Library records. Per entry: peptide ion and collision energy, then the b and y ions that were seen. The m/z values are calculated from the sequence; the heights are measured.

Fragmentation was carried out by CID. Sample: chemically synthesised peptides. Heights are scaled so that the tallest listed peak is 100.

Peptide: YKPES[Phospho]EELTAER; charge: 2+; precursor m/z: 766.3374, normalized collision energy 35
292.1656 31 b2
304.1616 2 y2
375.1987 9 y3
476.2463 14 y4
518.2609 3 b4
572.2319 47 y9++
589.3304 8 y5
620.7583 57 y10++
685.2593 7 b5
718.3730 100 y6
814.3019 2 b6
847.4156 6 y7
943.3445 2 b7
1014.4139 9 y8
1056.4286 4 b8
1143.4565 26 y9
1157.4762 2 b9
1228.5133 1 b10
1240.5093 85 y10
1357.5559 3 b11

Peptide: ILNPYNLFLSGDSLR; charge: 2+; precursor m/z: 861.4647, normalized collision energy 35
341.2183 10 b3
375.2350 10 y3
490.2620 3 y4
547.2834 18 y5
601.3344 3 b5
634.3155 36 y6
642.8328 2 y11++
691.3591 23 y12++
715.3774 6 b6
747.3995 25 y7
748.3806 100 y13++
804.9227 5 y14++
828.4614 12 b7
894.4680 44 y8
975.5298 8 b8
1007.5520 17 y9
1088.6139 9 b9
1121.5950 16 y10
1175.6459 5 b10
1284.6583 4 y11
1347.6943 2 b12
1381.7111 63 y12
1495.7540 11 y13
1547.8104 1 b14

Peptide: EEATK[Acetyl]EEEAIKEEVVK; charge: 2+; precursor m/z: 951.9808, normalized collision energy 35
330.1296 6 b3
345.2496 8 y3
431.1772 2 b4
458.2791 4 y8++
474.2922 18 y4
494.7089 2 b8++
522.8004 9 y9++
530.2275 5 b9++
586.7695 7 b10++
601.2828 8 b5
603.3348 22 y5
651.8430 4 y11++
715.3383 15 b12++
730.3254 14 b6
731.4298 83 y6
736.8958 35 y12++
779.8596 8 b13++
787.4196 83 y13++
822.9382 100 y14++
829.3938 12 b14++
844.5139 60 y7
859.3680 10 b7
878.9280 11 b15++
887.4595 46 y15++
915.5510 53 y8
988.4106 12 b8
1044.5935 39 y9
1059.4476 24 b9
1172.5317 38 b10
1173.6361 70 y10
1300.6267 11 b11
1302.6787 95 y11
1429.6693 21 b12
1472.7843 21 y12
1558.7119 23 b13
1573.8319 8 y13
1644.8690 3 y14
1657.7803 26 b14
1756.8488 18 b15

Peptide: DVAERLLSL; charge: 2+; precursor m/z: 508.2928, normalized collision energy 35
215.1026 13 b2
219.1339 52 y2
286.1397 3 b3
332.2180 5 y3
399.2294 4 b7++
401.2451 8 y7++
415.1823 3 b4
442.7455 28 b8++
445.3021 3 y4
571.2834 4 b5
601.4032 5 y5
684.3675 11 b6
730.4457 7 y6
797.4516 100 b7
801.4828 41 y7
884.4836 16 b8